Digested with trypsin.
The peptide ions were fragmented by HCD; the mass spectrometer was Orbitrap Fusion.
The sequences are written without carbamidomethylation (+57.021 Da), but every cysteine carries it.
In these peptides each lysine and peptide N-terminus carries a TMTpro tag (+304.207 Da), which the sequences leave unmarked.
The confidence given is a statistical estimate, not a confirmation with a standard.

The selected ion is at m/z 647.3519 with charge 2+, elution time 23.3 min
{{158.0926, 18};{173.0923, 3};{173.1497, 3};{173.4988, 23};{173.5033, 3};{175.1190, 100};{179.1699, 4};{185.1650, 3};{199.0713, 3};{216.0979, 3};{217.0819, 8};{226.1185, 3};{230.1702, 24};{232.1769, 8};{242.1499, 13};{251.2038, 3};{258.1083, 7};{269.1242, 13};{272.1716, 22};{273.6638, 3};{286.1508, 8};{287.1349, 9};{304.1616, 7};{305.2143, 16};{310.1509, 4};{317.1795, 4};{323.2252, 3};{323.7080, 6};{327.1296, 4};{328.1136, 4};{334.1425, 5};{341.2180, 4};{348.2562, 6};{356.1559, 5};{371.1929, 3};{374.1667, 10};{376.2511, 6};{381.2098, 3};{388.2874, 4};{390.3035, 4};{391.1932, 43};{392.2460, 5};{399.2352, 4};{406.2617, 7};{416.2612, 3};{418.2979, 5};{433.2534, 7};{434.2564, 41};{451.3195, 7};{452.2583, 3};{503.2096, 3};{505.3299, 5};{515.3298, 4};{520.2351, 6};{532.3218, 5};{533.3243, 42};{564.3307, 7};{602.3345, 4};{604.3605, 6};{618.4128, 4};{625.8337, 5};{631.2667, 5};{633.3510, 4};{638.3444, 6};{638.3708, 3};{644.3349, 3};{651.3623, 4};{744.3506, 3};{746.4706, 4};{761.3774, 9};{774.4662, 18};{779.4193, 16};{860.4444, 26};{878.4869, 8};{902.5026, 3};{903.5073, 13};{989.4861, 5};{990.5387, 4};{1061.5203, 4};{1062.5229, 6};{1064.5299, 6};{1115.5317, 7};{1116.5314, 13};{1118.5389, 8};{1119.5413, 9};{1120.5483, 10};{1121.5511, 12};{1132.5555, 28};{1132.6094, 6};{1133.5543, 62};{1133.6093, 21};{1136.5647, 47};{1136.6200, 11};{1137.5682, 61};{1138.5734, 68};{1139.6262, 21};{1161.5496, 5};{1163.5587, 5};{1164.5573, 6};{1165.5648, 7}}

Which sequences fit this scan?
EVLQESER
Estimated probability: 0.99

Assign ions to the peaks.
[(158.0926, "y(1)-NH3"), (175.1190, "y(1)"), (286.1508, "y(2)-H2O"), (287.1349, "y(2)-NH3"), (304.1616, "y(2)"), (305.2143, "cleaved tag"), (341.2180, "int VLQ"), (371.1929, "int LQE"), (374.1667, "y(3)-NH3"), (391.1932, "y(3)"), (406.2617, "a(1)"), (434.2564, "b(1)"), (503.2096, "y(4)-NH3"), (505.3299, "a(2)"), (520.2351, "y(4)"), (533.3243, "b(2)"), (618.4128, "a(3)"), (631.2667, "y(5)-NH3"), (638.3444, "prec-H2O(2+)"), (744.3506, "y(6)-NH3"), (746.4706, "a(4)"), (761.3774, "y(6)"), (774.4662, "b(4)"), (860.4444, "y(7)"), (903.5073, "b(5)"), (990.5387, "b(6)")]

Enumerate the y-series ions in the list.
y1, y2, y3, y4, y6 and y7.

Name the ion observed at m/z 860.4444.
The ion observed at m/z 860.4444 is y(7). It represents the last 7 residues (VLQESER), charge 1+.

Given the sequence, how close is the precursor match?
The m/z calculates to 647.3521, so the error is -0.3 ppm.

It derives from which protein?
Solute carrier family 25 member 3 (Tmpo, A0A8I6AFR4), residues 356 to 363.